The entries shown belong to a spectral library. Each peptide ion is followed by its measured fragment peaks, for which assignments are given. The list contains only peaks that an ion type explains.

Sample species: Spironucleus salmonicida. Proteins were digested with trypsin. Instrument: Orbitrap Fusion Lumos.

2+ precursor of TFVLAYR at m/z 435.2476
120.080	125	immonium F
136.075	51	immonium Y
175.118	129	y1
221.127	823	a2
249.122	298	b2
321.154	59	y2-NH3
338.180	57	y2
392.190	63	y3-NH3
409.218	171	y3
505.274	21	y4-NH3
522.301	620	y4
621.368	999	y5
768.436	57	y6
Assignment confidence: 99%

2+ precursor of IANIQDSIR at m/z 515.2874
157.133	179	a2
175.118	380	y1
185.128	196	b2
288.201	247	y2
299.170	215	b3
375.234	256	y3
490.260	237	y4
618.316	896	y5
731.401	283	y6
845.442	999	y7
916.480	697	y8
Assignment confidence: 99%